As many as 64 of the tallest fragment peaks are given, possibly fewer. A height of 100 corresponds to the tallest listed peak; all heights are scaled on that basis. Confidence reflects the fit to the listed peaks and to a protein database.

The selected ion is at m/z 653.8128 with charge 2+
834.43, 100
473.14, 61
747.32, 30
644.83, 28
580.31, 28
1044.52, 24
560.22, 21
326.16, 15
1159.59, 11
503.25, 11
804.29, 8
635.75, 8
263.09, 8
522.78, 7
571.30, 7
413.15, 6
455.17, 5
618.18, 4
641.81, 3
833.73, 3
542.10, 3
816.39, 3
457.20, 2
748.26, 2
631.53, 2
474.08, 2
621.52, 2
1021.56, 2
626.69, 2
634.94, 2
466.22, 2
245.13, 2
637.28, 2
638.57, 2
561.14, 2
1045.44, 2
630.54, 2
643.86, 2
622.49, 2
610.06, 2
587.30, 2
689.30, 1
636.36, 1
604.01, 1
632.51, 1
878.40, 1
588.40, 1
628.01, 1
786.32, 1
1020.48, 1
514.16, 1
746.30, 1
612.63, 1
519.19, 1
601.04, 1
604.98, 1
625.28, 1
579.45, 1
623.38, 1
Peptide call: (tmt)-SSVDESPLDE
ID confidence: confident
Lower-ranked matches: nothing close
Modifications: a TMT 6/10/11-plex tag on the N-terminus; Elemental formula: C51[13C]4H88N11[15N]O24; Error: -2.2 ppm; Matched intensity: 72%; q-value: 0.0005; Observed mass: 1305.611 Da; Residues whose order the peaks leave open: S1-V3, P7-L8
Ion assignments: 263.09 -> y2, 455.17 -> y4-H2O, 473.14 -> y4, 474.08 -> y4 iso1, 503.25 -> b3, 542.10 -> y5-H2O, 560.22 -> y5, 561.14 -> y5 iso1, 618.18 -> b4, 644.83 -> p-H2O++, 747.32 -> b5, 748.26 -> b5 iso1, 804.29 -> y7, 816.39 -> b6-H2O, 834.43 -> b6, 1044.52 -> b8, 1045.44 -> b8 iso1, 1159.59 -> b9

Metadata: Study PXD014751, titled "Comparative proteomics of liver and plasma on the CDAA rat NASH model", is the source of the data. The sample is from Rattus norvegicus. Sample conditions: strain: Han Wistar (RjHan:WI); time: 12 weeks on diet; diet: CDAA and CSAA animals mixed in one TMT plex. The peptides come from proteins digested with trypsin. Instrument: Orbitrap Fusion Lumos (fragmentation by CID). MS2 resolution: low (0.5 m/z tolerance).